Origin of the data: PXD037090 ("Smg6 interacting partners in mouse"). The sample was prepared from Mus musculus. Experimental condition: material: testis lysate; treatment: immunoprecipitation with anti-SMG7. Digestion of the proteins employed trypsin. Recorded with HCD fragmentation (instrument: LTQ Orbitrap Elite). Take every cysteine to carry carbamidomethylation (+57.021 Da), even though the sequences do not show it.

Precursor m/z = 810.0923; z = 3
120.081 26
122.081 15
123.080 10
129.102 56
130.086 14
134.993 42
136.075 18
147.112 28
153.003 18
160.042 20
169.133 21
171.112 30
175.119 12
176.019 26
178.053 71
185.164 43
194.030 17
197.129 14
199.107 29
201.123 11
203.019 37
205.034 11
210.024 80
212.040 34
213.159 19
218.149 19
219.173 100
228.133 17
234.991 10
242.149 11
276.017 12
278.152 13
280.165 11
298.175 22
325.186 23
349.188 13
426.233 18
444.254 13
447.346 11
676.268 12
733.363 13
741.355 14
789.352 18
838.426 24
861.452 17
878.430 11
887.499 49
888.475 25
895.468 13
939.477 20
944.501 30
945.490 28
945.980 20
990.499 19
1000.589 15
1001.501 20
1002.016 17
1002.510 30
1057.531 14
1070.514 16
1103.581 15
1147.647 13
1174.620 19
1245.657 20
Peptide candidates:
1) TPVQLDLGDMLAALEKQQQAMK (99%)
Formula: C104H178N28O34S2
Monoisotopic mass: 2427.2502 Da
Precursor error: +2.0 ppm
Bonds covered: 14 of 21
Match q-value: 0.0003
Source protein: Selenocysteine insertion sequence-binding protein 2-like (Secisbp2l, Q6A098)
Species: Mus musculus
Order not shown by the fragments: T1-P2, L5-D9
Assignments: 129.102 -> y1-H2O+; 130.086 -> y1-NH3+; 147.112 -> y1+; 171.112 -> a2+; 199.107 -> b2+; 278.152 -> y2+; 280.165 -> b3-H2O+; 298.175 -> b3+; 325.186 -> internal PVQ; 349.188 -> y3+; 426.233 -> b4+; 733.363 -> y6+; 861.452 -> y7+; 939.477 -> b9+; 990.499 -> y8+; 1002.016 -> y18++; 1002.510 -> y18++ isotope; 1057.531 -> y19-NH3++; 1070.514 -> b10+; 1103.581 -> y9+; 1174.620 -> y10+; 1245.657 -> y11+